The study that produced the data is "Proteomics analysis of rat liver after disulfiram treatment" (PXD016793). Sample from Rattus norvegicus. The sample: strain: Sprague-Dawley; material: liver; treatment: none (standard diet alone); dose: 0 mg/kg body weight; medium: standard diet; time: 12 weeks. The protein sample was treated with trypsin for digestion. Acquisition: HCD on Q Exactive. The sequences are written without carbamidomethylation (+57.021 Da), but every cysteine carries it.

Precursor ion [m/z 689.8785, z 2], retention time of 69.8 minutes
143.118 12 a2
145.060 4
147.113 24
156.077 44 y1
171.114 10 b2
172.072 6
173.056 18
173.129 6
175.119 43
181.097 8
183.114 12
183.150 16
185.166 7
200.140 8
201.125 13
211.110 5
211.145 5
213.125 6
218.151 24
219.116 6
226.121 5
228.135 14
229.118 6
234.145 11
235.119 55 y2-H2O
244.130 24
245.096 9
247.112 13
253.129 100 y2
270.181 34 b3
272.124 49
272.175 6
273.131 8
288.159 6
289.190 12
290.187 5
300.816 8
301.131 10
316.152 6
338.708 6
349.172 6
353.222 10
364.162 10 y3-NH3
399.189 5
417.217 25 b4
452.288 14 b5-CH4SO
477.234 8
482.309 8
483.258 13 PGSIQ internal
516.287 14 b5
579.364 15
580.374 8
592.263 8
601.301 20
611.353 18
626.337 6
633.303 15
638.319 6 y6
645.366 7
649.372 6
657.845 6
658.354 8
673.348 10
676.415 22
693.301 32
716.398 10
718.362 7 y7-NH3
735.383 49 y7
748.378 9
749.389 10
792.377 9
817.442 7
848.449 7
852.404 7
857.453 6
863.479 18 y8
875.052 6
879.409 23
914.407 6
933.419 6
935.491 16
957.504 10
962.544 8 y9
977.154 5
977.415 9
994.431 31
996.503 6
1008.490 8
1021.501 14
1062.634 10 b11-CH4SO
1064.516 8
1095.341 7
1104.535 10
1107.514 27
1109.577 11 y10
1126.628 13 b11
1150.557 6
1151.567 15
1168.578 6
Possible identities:
* GLVM(ox)VKPGSIQPH [almost certain]
Elemental formula: C61H103N17O17S
Mass error: -1.0 ppm
Matched intensity: 33%
Backbone bonds with an ion: 8 of 12
Taxon: Rattus norvegicus
Neutral mass: 1377.742 Da
Peptide ends: one end was not made by the enzyme